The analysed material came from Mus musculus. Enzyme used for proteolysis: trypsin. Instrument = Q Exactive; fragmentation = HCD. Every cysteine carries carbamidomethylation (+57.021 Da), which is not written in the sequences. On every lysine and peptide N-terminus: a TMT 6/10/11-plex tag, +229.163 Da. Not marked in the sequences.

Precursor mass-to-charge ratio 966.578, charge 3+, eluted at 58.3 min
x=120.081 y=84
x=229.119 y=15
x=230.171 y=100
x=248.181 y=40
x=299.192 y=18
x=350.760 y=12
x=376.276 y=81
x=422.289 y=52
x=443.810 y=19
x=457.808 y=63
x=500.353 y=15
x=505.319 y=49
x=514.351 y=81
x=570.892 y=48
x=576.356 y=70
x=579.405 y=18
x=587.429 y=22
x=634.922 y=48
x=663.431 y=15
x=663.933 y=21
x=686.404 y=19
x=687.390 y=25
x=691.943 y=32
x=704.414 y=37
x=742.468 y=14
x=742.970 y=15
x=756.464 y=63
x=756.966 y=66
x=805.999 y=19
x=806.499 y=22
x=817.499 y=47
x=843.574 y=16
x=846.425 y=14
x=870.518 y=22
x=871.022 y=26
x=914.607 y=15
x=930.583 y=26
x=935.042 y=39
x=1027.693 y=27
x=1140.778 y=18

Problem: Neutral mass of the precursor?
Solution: M = (m/z − 1.00728) × 3 = 2896.712 Da.

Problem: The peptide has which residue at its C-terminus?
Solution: K = lysine.

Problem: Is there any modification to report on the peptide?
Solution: Yes, the following: methylation on E3.

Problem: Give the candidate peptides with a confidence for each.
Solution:
  KLE[+14.0157]ALLQGGEVEEVILQAEK [strong]

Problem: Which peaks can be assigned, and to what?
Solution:
int(EV): 229.12
whole tag: 230.17
b2++: 350.76
y1: 376.28
b3++: 422.29
b4++: 457.81
y2: 505.32
b5++: 514.35
b6++: 570.89
y3: 576.36
b1: 587.43
b7++: 634.92
b8++: 663.43
b8++ isotope: 663.93
y4-H2O: 686.40
y4-NH3: 687.39
b9++: 691.94
y4: 704.41
b10++: 756.46
b10++ isotope: 756.97
b11++: 806.00
b11++ isotope: 806.50
y5: 817.50
b3: 843.57
b12++: 870.52
b12++ isotope: 871.02
b4: 914.61
y6: 930.58
b13++: 935.04
b5: 1027.69
b6: 1140.78

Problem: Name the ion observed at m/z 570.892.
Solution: m/z 570.892: b6++, the first 6 residues (KLEALL), charge 2+.

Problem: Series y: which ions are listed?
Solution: y1, y2, y3, y4, y5 and y6.

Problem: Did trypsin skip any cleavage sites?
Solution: 1, located after K1.